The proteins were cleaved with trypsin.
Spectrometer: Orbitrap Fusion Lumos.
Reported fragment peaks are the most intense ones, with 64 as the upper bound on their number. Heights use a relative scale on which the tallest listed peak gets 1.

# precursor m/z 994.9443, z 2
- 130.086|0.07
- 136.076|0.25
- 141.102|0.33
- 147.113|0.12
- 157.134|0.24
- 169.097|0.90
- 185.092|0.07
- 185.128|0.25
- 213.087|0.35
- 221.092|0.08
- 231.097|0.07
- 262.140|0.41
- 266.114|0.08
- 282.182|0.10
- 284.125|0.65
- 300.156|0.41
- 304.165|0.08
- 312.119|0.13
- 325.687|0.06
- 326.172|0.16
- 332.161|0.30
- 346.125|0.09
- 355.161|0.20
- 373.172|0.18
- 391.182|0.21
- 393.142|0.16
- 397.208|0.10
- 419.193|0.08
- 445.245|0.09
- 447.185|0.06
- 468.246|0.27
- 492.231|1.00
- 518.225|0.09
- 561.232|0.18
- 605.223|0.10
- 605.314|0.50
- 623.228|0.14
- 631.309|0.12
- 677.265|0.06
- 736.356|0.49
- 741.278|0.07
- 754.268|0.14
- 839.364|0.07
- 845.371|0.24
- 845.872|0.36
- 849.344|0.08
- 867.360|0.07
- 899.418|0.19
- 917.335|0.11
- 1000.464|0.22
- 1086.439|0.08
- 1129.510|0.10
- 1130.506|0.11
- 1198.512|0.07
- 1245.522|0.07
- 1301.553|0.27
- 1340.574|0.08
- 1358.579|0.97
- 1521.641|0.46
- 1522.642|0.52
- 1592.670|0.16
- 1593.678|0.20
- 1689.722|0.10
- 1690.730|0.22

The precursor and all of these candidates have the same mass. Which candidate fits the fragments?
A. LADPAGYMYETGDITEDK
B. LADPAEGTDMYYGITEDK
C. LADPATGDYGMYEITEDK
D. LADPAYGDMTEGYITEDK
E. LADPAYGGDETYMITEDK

E fits best. b and y ions matched: 14 for A, 13 for B, 13 for C, 16 for D and 20 for E.

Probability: 0.99
Ions assigned: 130.086 = y1-NH3; 136.076 = imm. Y; 141.102 = int. PA-CO; 147.113 = y1; 157.134 = a2; 169.097 = int. PA; 185.092 = int. DP-CO; 185.128 = b2; 213.087 = int. DP; 221.092 = int. YG; 231.097 = int. ET; 262.140 = y2; 284.125 = int. ADP; 300.156 = b3; 332.161 = int. PAY; 346.125 = int. DET; 355.161 = int. ADPA; 373.172 = y3-H2O; 391.182 = y3; 393.142 = int. YGGD; 397.208 = b4; 447.185 = int. DPAY; 468.246 = b5; 492.231 = y4; 561.232 = int. PAYGGD; 605.314 = y5; 631.309 = b6; 736.356 = y6; 845.371 = y15^2+; 845.872 = y15^2+ isotope; 899.418 = y7; 1000.464 = y8; 1129.510 = y9; 1130.506 = y9 isotope; 1301.553 = y11; 1340.574 = y12-H2O; 1358.579 = y12; 1521.641 = y13; 1522.642 = y13 isotope; 1592.670 = y14; 1593.678 = y14 isotope; 1689.722 = y15